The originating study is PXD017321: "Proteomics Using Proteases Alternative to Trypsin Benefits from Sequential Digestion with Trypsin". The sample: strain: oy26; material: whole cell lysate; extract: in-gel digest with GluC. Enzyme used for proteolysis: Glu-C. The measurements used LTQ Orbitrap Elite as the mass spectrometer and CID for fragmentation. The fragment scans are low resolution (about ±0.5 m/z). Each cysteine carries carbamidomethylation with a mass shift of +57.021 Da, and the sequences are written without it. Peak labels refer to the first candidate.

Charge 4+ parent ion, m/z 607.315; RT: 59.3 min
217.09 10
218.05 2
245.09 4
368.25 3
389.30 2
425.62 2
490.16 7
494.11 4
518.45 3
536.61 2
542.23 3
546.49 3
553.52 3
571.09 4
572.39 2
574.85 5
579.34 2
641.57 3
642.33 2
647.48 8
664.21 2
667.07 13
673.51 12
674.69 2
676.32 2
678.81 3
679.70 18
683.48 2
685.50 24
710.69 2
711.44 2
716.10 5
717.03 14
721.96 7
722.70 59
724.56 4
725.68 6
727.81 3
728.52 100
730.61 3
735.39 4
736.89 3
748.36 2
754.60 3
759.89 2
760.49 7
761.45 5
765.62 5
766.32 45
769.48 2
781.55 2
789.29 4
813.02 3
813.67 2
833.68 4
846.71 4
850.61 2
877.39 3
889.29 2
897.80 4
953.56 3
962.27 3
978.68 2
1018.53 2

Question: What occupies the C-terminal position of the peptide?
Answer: Glutamate (E)

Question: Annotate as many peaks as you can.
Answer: 217.09 a2 | 245.09 b2 | 389.30 y3 | 685.50 y17^3 | 722.70 b18^3 | 728.52 y18^3 | 735.39 y6 | 813.02 y13^2 | 850.61 y7 | 978.68 y8

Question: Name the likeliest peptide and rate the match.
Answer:
1. MIENADKFKQQDKDFAKKLE: 0.99

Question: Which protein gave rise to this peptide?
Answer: Ribosome-associated molecular chaperone sks2 (sks2, Q10284), residues 521 to 540.

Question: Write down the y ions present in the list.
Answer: y3, y6, y7, y8, y13, y17 and y18.